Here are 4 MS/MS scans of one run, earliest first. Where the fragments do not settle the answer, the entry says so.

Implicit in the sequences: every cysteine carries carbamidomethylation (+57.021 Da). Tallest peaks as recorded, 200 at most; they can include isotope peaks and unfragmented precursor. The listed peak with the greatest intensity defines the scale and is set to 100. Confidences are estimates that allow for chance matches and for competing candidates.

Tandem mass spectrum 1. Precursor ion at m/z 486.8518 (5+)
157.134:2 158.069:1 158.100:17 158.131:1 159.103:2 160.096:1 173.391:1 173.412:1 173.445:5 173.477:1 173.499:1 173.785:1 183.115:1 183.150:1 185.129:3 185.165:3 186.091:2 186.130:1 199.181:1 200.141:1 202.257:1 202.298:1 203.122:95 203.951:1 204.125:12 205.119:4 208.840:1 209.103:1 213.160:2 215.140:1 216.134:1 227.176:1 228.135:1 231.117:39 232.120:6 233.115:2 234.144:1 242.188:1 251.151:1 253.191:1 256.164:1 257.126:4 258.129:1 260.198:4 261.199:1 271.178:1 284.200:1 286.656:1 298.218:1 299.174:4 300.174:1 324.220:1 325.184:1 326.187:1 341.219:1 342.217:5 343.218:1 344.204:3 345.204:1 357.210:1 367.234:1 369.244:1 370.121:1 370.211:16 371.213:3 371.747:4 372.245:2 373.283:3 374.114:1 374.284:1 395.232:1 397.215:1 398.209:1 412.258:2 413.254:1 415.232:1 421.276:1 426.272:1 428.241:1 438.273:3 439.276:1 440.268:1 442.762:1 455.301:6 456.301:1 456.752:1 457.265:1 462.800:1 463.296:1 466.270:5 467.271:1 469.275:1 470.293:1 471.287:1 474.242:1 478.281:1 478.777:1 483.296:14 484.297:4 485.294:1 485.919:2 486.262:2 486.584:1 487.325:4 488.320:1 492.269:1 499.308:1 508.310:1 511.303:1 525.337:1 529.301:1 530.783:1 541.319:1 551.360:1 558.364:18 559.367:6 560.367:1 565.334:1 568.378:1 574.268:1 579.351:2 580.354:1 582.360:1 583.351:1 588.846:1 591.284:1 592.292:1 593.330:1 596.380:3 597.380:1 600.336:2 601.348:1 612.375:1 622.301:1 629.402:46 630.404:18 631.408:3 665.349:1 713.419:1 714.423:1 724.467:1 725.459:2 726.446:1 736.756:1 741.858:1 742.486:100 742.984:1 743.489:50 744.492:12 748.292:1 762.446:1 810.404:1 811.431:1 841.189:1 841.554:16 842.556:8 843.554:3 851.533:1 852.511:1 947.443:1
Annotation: 234.144 -> y_2, 397.215 -> y_3, 810.404 -> y_7, 947.443 -> y_8, 474.242 -> y_8 2+, 530.783 -> y_9 2+, 242.188 -> b_2, 574.268 -> b_5, 456.752 -> b_8 2+, 492.269 -> b_9 2+, 216.134 -> y_2-H2O
Leading candidate: KICGDKPLACNILHALNDYSK
ID confidence: 30%
Lower-ranked matches: KICGDKPLACNILHAINDYSK 30%; anything else 40%
Probable second peptide in the scan: MVIAANIIK, charge 2, m/z 486.80; its peaks: 231.117 -> b_2, 260.198 -> y_2, 373.283 -> y_3, 487.325 -> y_4, 558.364 -> y_5, 629.402 -> y_6, 742.486 -> y_7, 841.554 -> y_8

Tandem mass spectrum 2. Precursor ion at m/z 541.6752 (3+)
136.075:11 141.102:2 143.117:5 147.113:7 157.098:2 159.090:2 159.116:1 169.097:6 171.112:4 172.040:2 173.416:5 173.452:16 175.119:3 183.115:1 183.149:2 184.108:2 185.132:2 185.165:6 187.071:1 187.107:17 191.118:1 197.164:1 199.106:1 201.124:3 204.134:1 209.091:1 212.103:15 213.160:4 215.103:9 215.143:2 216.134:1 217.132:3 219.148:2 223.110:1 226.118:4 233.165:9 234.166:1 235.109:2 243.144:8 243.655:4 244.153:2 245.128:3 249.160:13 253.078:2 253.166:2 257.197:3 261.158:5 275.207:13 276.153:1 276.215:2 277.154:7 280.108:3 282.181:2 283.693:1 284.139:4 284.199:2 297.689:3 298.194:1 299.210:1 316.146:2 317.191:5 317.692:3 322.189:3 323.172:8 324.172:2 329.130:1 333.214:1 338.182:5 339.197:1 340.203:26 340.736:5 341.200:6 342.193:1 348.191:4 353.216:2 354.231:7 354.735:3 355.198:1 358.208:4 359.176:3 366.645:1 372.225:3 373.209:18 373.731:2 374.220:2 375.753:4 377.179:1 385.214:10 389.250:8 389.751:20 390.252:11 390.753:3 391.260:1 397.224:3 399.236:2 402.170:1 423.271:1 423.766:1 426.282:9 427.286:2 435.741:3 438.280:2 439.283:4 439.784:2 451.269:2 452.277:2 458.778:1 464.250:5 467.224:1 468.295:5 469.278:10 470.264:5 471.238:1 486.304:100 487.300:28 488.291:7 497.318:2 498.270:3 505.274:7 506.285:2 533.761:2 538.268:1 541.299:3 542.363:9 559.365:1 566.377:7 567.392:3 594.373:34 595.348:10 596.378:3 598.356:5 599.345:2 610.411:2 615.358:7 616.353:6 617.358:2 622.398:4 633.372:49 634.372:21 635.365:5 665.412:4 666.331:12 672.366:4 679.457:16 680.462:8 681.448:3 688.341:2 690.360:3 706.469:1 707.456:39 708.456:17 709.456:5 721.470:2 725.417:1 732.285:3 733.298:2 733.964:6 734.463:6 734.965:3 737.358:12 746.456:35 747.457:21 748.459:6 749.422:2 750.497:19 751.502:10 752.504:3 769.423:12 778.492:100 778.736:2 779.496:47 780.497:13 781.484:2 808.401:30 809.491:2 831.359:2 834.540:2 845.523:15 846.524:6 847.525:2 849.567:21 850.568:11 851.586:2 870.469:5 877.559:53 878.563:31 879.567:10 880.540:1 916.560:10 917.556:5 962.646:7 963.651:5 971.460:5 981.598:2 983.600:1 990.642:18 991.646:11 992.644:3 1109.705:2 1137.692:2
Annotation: 147.113 -> y_1, 275.207 -> y_2, 389.250 -> y_3, 486.304 -> y_4, 243.655 -> y_4 2+, 633.372 -> y_5, 317.191 -> y_5 2+, 746.456 -> y_6, 373.731 -> y_6 2+, 845.523 -> y_7, 916.560 -> y_8, 733.964 -> y_13 2+, 157.098 -> b_2, 426.282 -> b_4, 594.373 -> b_6, 297.689 -> b_6 2+, 707.456 -> b_7, 354.231 -> b_7 2+, 778.492 -> b_8, 389.751 -> b_8 2+, 877.559 -> b_9, 439.283 -> b_9 2+, 990.642 -> b_10, 257.197 -> y_2-H2O, 372.225 -> y_3-NH3, 468.295 -> y_4-H2O, 469.278 -> y_4-NH3, 253.166 -> b_5-H2O 2+, 566.377 -> a_6, 679.457 -> a_7, 750.497 -> a_8, 849.567 -> a_9, 962.646 -> a_10, 141.102 -> internal PA-CO, 143.117 -> internal AV-CO, 169.097 -> internal PA, 171.112 -> internal AV, 184.108 -> internal PN-CO, 185.165 -> internal VL-CO, 212.103 -> internal PN, 213.160 -> internal VL, 217.132 -> internal FP-CO, 233.165 -> internal LF-CO, 243.144 -> internal NK, 245.128 -> internal FP, 261.158 -> internal LF, 282.181 -> internal PAI, 284.199 -> internal IAV, 353.216 -> internal PAIA, 438.280 -> internal LRPA, 234.166 -> internal LF-CO isotope, 317.692 -> y_5 2+ isotope, 354.735 -> b_7 2+ isotope, 390.252 -> b_8 2+ isotope, 390.753 -> b_8 2+ 2nd isotope, 427.286 -> b_4 isotope, 439.784 -> b_9 2+ isotope, 634.372 -> y_5 isotope, 680.462 -> a_7 isotope, 708.456 -> b_7 isotope, 709.456 -> b_7 2nd isotope, 734.463 -> y_13 2+ isotope, 734.965 -> y_13 2+ 2nd isotope, 747.457 -> y_6 isotope, 748.459 -> y_6 2nd isotope, 751.502 -> a_8 isotope, 752.504 -> a_8 2nd isotope, 779.496 -> b_8 isotope, 780.497 -> b_8 2nd isotope, 846.524 -> y_7 isotope, 847.525 -> y_7 2nd isotope, 850.568 -> a_9 isotope, 878.563 -> b_9 isotope, 879.567 -> b_9 2nd isotope, 917.556 -> y_8 isotope, 963.651 -> a_10 isotope, 991.646 -> b_10 isotope, 992.644 -> b_10 2nd isotope
Leading candidate: GVLRPAIAVLFPNKK
ID confidence: 99%
Share of listed intensity explained: 66%
Source protein: Phosphate acyltransferase (plsX, Q8RGX8)
Position in protein: 120-134
Order not shown by the fragments: G1-V2, L3-R4, P5-A6

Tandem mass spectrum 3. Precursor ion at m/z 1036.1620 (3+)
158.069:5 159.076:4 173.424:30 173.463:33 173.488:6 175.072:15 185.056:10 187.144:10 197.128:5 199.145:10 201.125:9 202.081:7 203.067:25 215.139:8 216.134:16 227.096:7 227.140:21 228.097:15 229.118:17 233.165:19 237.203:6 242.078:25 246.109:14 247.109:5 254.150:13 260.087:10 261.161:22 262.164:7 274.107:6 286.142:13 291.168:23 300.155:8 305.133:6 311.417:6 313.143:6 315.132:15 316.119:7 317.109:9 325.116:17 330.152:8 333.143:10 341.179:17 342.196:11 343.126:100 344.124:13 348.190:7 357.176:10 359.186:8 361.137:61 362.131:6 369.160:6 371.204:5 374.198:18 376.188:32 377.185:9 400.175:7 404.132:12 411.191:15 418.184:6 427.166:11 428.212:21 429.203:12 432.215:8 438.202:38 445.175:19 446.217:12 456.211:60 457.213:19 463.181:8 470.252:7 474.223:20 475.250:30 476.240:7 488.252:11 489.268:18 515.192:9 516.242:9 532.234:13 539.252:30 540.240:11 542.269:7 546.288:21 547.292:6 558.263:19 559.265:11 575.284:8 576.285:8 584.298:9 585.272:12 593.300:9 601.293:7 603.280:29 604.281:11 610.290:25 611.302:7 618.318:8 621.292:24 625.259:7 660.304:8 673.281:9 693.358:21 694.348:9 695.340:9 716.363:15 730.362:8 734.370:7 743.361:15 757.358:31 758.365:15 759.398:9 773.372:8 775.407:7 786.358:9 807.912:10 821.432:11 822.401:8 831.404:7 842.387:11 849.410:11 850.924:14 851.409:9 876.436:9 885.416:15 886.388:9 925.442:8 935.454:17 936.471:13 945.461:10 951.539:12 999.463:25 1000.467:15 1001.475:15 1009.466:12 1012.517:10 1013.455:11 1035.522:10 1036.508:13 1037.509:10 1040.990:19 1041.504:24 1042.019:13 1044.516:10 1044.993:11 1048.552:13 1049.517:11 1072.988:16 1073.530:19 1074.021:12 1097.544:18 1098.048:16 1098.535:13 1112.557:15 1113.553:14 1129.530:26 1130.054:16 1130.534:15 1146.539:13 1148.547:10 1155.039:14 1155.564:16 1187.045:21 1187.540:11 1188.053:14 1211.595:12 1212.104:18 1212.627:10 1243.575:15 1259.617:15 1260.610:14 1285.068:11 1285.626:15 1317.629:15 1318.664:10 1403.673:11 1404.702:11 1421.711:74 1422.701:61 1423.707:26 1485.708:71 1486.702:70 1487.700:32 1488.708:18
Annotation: 291.168 -> y_3, 438.202 -> y_4, 539.252 -> y_5, 610.290 -> y_6, 757.358 -> y_7, 885.416 -> y_8, 999.463 -> y_9, 1112.557 -> y_10, 1259.617 -> y_11, 1485.708 -> y_13, 743.361 -> y_13 2+, 850.924 -> y_15 2+, 1072.988 -> y_20 2+, 1129.530 -> y_21 2+, 1187.045 -> y_22 2+, 203.067 -> b_2, 260.087 -> b_3, 361.137 -> b_4, 474.223 -> b_5, 621.292 -> b_6, 734.370 -> b_7, 849.410 -> b_8, 216.134 -> y_2-H2O, 475.250 -> y_5-CH4SO, 546.288 -> y_6-CH4SO, 693.358 -> y_7-CH4SO, 1048.552 -> y_10-CH4SO, 1421.711 -> y_13-CH4SO, 1097.544 -> y_21-CH4SO 2+, 185.056 -> b_2-H2O, 242.078 -> b_3-H2O, 343.126 -> b_4-H2O, 456.211 -> b_5-H2O, 603.280 -> b_6-H2O, 716.363 -> b_7-H2O, 831.404 -> b_8-H2O, 851.409 -> b_17-NH3 2+, 175.072 -> a_2, 333.143 -> a_4, 159.076 -> internal GT, 187.144 -> internal TL-CO, 197.128 -> internal TL-H2O, 201.125 -> internal LD-CO, 202.081 -> internal NS, 215.139 -> internal TL, 228.097 -> internal SGT-H2O, 229.118 -> internal LD, 233.165 -> internal LF-CO, 246.109 -> internal SGT, 261.161 -> internal LF, 286.142 -> internal DLG, 317.109 -> internal NSD, 357.176 -> internal DLGA, 376.188 -> internal FLD, 262.164 -> internal LF isotope, 457.213 -> b_5-H2O isotope, 547.292 -> y_6-CH4SO isotope, 604.281 -> b_6-H2O isotope, 758.365 -> y_7 isotope, 1000.467 -> y_9 isotope, 1001.475 -> y_9 2nd isotope, 1098.048 -> y_21-CH4SO 2+ isotope, 1113.553 -> y_10 isotope, 1187.540 -> y_22 2+ isotope, 1260.610 -> y_11 isotope, 1486.702 -> y_13 isotope, 1487.700 -> y_13 2nd isotope, 1488.708 -> y_13 3rd isotope
Leading candidate: DSGTLFLDLGANSDSKPEFLNQFATM(+15.99)GSK
ID confidence: 99%
Share of listed intensity explained: 52%
Source protein: Phosphate acyltransferase (plsX, Q8RGX8)
Position in protein: 135-163
Order not shown by the fragments: D1-S2, G10-D14, S15-K16, P17-E18, G27-K29

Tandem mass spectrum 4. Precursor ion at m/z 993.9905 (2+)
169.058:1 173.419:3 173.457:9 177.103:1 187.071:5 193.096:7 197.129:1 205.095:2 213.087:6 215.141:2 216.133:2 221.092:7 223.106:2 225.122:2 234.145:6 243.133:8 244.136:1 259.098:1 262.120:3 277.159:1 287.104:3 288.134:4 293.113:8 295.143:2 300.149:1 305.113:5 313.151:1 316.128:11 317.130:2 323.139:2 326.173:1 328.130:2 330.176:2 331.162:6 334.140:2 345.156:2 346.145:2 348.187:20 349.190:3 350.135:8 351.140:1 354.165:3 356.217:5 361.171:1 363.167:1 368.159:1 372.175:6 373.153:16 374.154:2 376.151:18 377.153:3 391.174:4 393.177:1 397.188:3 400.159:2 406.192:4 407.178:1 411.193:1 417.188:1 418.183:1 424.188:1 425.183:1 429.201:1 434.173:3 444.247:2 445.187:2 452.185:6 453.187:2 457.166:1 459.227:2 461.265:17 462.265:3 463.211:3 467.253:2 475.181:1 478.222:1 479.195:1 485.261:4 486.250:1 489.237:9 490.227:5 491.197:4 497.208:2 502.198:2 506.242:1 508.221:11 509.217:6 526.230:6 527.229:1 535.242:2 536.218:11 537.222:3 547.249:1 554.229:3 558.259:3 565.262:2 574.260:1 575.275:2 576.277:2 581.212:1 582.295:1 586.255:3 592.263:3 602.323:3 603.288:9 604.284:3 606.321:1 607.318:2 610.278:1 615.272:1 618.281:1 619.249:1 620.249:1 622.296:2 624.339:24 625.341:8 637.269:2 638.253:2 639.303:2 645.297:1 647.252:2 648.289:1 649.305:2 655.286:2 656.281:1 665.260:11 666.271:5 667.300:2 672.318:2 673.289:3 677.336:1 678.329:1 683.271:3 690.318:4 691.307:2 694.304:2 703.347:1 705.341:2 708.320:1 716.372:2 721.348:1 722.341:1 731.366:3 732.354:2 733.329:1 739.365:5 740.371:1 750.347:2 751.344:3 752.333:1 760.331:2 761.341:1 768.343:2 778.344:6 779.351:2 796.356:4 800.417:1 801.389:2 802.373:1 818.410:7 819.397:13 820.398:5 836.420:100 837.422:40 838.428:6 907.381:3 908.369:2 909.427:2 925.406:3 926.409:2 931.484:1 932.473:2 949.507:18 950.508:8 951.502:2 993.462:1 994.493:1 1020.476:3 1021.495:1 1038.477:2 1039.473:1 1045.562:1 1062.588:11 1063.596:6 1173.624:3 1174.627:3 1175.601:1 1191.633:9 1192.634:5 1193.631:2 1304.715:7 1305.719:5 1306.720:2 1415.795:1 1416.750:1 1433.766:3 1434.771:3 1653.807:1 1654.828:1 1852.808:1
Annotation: 234.145 -> y_2, 348.187 -> y_3, 461.265 -> y_4, 624.339 -> y_5, 739.365 -> y_6, 836.420 -> y_7, 949.507 -> y_8, 1062.588 -> y_9, 1191.633 -> y_10, 1304.715 -> y_11, 1433.766 -> y_12, 187.071 -> b_2, 334.140 -> b_3, 554.229 -> b_5, 683.271 -> b_6, 796.356 -> b_7, 925.406 -> b_8, 1038.477 -> b_9, 216.133 -> y_2-H2O, 330.176 -> y_3-H2O, 331.162 -> y_3-NH3, 444.247 -> y_4-NH3, 606.321 -> y_5-H2O, 607.318 -> y_5-NH3, 721.348 -> y_6-H2O, 722.341 -> y_6-NH3, 818.410 -> y_7-H2O, 819.397 -> y_7-NH3, 931.484 -> y_8-H2O, 932.473 -> y_8-NH3, 1045.562 -> y_9-NH3, 1173.624 -> y_10-H2O, 1416.750 -> y_12-NH3, 316.128 -> b_3-H2O, 373.153 -> b_4-H2O, 536.218 -> b_5-H2O, 665.260 -> b_6-H2O, 778.344 -> b_7-H2O, 907.381 -> b_8-H2O, 1020.476 -> b_9-H2O, 526.230 -> a_5, 193.096 -> internal GY-CO, 213.087 -> internal PD, 215.141 -> internal EL-CO, 221.092 -> internal GY, 225.122 -> internal EL-H2O, 243.133 -> internal EL, 262.120 -> internal GFG, 293.113 -> internal YE, 326.173 -> internal IPD, 350.135 -> internal GYE, 356.217 -> internal LEL, 376.151 -> internal PDY, 425.183 -> internal GFGY, 485.261 -> internal ELEL, 489.237 -> internal IPDY, 497.208 -> internal FGYE, 535.242 -> internal YELE, 244.136 -> internal EL isotope, 317.130 -> b_3-H2O isotope, 349.190 -> y_3 isotope, 351.140 -> internal GYE isotope, 374.154 -> b_4-H2O isotope, 377.153 -> internal PDY isotope, 462.265 -> y_4 isotope, 527.229 -> a_5 isotope, 537.222 -> b_5-H2O isotope, 625.341 -> y_5 isotope, 740.371 -> y_6 isotope, 779.351 -> b_7-H2O isotope, 820.398 -> y_7-NH3 isotope, 837.422 -> y_7 isotope, 838.428 -> y_7 2nd isotope, 926.409 -> b_8 isotope, 950.508 -> y_8 isotope, 1039.473 -> b_9 isotope, 1063.596 -> y_9 isotope, 1174.627 -> y_10-H2O isotope, 1192.634 -> y_10 isotope, 1193.631 -> y_10 2nd isotope, 1305.719 -> y_11 isotope, 1306.720 -> y_11 2nd isotope, 1434.771 -> y_12 isotope
Leading candidate: EGFGYELELIPDYLNSK
ID confidence: 99%
Share of listed intensity explained: 69%
Source protein: 4-phosphoerythronate dehydrogenase (pdxB, D5RE86)
Position in protein: 23-39
Order not shown by the fragments: E1-G2, G4-Y5, S16-K17

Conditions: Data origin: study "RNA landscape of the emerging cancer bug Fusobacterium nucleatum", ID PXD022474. Taxonomy: Fusobacterium nucleatum subsp. nucleatum ATCC 23726. The study maps the RNA landscape of Fusobacterium nucleatum and tests the regulatory sRNA FoxI by proteomics. Total protein or outer membrane fractions were analysed from bacteria carrying an empty vector, a FoxI overexpression plasmid, or a plasmid expressing the mutant FoxI-3C, with a gel region of interest analysed. Sample conditions: strain: ATCC 23726. The protease here was trypsin. Instrument: Orbitrap Fusion, HCD.